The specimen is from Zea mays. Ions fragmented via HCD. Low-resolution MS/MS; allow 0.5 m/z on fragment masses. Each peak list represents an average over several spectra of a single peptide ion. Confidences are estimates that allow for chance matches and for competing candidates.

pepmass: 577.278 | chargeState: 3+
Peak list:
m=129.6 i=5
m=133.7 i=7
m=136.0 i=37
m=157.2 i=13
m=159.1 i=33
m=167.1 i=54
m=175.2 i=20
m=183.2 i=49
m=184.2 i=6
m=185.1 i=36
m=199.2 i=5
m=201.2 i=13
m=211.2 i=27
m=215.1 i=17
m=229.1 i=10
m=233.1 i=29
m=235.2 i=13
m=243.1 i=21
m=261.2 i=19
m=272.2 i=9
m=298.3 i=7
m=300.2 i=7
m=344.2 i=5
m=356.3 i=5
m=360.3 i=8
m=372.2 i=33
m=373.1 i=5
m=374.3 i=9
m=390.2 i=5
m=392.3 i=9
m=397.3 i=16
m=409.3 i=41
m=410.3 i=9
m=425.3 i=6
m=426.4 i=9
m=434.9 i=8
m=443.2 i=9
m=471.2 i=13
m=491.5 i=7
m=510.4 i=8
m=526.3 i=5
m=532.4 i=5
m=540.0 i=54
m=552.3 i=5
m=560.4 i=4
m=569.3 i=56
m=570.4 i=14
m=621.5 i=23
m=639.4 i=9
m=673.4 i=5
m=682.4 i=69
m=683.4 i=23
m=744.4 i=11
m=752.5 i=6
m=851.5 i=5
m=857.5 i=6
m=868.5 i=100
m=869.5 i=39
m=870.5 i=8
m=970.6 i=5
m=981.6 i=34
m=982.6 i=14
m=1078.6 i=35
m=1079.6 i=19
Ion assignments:
* 175.2 = y1 +R
* 409.3 = y3 +PH
* 569.3 = y4 +C(cam)
* 682.4 = y5 +L
* 868.5 = y6 +W
* 434.9 = y6^2
* 981.6 = y7 +L
* 491.5 = y7^2
* 1078.6 = y8 +P
* 540.0 = y8^2
* 360.3 = y8^3
* 621.5 = y9^2 +Y
* 261.2 = b2 +EM
* 390.2 = b3 +E
* 392.3 = y3-NH3
* 552.3 = y4-NH3
* 851.5 = y6-NH3
* 243.1 = b2-H2O
* 372.2 = b3-H2O
* 471.2 = b4-H2O
* 233.1 = a2
* 136.0 = imm Y
* 159.1 = imm W
* 373.1 = b3-H2O+i
* 410.3 = y3+i
* 570.4 = y4+i
* 683.4 = y5+i
* 869.5 = y6+i
* 982.6 = y7+i
* 1079.6 = y8+i
Possible sequences: {"EMEVYPLWLC(cam)PHR": "99%"}
Elemental formula: C79H116N20O20S2
Backbone bonds with an ion: 10 of 12
Order taken from the database: E1-M2, P11-H12